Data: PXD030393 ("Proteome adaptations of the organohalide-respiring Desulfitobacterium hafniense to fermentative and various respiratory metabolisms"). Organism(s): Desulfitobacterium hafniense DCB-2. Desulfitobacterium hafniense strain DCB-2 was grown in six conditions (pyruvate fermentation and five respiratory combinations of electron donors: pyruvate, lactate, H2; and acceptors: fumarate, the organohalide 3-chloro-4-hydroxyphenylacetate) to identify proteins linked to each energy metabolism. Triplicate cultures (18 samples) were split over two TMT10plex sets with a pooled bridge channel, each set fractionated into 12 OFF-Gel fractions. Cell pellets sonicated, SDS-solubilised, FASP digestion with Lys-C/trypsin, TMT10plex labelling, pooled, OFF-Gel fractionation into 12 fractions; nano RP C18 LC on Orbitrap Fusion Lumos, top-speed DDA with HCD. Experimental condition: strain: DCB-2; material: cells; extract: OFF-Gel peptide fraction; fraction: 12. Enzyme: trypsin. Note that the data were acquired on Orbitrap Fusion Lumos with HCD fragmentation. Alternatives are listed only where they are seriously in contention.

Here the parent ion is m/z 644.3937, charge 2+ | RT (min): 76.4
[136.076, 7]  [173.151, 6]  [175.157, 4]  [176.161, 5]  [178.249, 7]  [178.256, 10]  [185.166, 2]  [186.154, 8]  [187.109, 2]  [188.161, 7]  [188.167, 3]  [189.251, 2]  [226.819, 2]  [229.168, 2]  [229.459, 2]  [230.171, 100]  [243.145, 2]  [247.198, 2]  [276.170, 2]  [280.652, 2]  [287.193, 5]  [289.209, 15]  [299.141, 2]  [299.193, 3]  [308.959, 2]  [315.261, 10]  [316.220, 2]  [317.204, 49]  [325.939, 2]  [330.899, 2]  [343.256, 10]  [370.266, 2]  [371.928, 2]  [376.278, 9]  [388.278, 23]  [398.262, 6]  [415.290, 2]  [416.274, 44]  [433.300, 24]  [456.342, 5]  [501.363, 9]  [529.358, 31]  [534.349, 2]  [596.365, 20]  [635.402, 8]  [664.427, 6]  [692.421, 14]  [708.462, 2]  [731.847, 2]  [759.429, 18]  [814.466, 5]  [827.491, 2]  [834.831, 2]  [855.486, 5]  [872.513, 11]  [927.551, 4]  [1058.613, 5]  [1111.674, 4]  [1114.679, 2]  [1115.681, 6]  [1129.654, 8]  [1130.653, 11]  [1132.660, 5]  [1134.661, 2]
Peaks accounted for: 376.278 (y1), 433.300 (y2), 596.365 (y3), 759.429 (y4), 872.513 (y5), 317.204 (b1), 416.274 (b2), 529.358 (b3), 692.421 (b4), 855.486 (b5), 415.290 (y2-18), 398.262 (b2-18), 289.209 (a1), 388.278 (a2), 501.363 (a3), 664.427 (a4), 827.491 (a5), 136.076 (Y immonium), 230.171 (intact tag)
What it could be:
  [TMT6plex]-SVIYYGK[TMT6plex] (very high, 99%)
Mods: a TMT 6/10/11-plex tag on the N-terminus and a TMT 6/10/11-plex tag on K7
Chemical formula: C56[13C]8H100N10[15N]2O15
Calculated mass: 1286.7640 Da
Error: +6.9 ppm
Backbone bonds with an ion: 6 of 6
Precursor neutral mass: 1286.773 Da
Specificity: one end was not made by the enzyme